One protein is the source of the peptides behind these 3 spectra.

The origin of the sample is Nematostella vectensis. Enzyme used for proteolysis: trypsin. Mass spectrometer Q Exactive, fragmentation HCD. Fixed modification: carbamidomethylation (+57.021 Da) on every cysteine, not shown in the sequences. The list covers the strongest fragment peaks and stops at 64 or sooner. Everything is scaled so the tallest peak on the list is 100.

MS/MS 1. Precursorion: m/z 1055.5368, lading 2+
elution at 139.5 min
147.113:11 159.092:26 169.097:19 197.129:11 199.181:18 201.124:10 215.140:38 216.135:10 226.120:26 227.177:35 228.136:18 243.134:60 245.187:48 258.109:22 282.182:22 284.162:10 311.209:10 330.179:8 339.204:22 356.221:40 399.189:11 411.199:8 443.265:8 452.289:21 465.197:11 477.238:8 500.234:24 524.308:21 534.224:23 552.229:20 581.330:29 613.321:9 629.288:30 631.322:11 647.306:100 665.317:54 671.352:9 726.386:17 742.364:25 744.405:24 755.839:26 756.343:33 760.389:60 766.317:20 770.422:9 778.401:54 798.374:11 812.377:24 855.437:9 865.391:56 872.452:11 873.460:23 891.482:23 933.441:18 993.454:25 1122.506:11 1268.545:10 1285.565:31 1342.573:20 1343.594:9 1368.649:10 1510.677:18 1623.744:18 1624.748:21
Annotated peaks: y2 +IL = 245.187; b2 +SK = 216.135; b6 = 766.317; b7 +V = 865.391; b8 +Q = 993.454; b9 +E = 1122.506; b10 +Y = 1285.565; b11 +G = 1342.573; b13 +PA = 1510.677; b13++ = 755.839; b14 +L = 1623.744; b14++ = 812.377; b16++ +IE = 933.441; y2-H2O = 227.177; y3-H2O = 356.221; b10-NH3 = 1268.545; internal GPA = 226.120; internal PAL = 282.182; internal GPAL = 339.204; internal PALIE = 524.308; b13++ isotope = 756.343; b14 isotope = 1624.748
Best match: SKCDQFVQEYGPALIEIL - 99%

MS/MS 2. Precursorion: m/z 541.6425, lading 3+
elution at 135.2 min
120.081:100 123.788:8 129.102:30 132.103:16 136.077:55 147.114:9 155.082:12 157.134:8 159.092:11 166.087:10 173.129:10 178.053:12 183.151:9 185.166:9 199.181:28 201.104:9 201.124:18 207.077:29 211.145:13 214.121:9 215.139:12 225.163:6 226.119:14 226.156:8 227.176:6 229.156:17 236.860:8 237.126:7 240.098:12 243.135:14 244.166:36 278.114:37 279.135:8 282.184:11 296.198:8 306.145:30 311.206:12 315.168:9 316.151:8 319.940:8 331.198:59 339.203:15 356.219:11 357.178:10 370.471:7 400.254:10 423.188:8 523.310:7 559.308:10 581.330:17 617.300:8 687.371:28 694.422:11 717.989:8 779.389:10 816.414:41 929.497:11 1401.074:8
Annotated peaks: y1 +K = 147.114; y2 +P = 244.166; y3 +S = 331.198; y5 +EV = 559.308; y6 +Q = 687.371; y7 +E = 816.414; y8 +L = 929.497; b2 +GP = 155.082; b3 +A = 226.119; b4 +L = 339.203; b6 +IE = 581.330; b7 +I = 694.422; y1-H2O = 129.102; y2-H2O = 226.156; a4 = 311.206; internal PAL = 282.184; internal EVS = 316.151; internal LIE = 356.219; internal QEV = 357.178
Best match: GPALIEILEQEVSPK - 99%

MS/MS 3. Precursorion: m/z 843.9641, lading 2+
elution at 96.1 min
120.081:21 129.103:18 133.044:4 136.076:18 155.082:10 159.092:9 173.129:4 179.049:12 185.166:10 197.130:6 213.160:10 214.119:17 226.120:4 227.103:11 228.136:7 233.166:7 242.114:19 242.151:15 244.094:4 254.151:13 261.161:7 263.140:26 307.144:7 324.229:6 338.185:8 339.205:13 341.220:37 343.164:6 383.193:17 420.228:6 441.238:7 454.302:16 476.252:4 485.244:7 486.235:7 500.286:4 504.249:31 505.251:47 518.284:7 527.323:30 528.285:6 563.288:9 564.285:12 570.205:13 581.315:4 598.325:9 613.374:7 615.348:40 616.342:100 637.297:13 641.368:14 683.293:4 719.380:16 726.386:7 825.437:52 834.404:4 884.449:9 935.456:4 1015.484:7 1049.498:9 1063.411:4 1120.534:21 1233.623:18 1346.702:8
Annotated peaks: y2 +CK = 307.144; y3 +L = 420.228; y6 +PTT = 719.380; y7 +D = 834.404; y8 +T = 935.456; y9 +N = 1049.498; y10 +A = 1120.534; y11 +I = 1233.623; y12 +I = 1346.702; b2 +VL = 213.160; b3 +Q = 341.220; b4 +I = 454.302; y1-H2O = 129.103; y4-NH3 = 504.249; a2 = 185.166; imm(C(cam)) = 133.044
Best match: VLQIIANTDPTTLCK - 99%

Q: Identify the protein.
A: Prosaposin (NEMVEDRAFT_v1g248018, A7SXX5).

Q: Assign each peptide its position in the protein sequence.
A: SKCDQFVQEYGPALIEIL (282-299), GPALIEILEQEVSPK (292-306), VLQIIANTDPTTLCK (391-405).

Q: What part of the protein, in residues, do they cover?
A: Out of 468 residues, 40; that is 9%.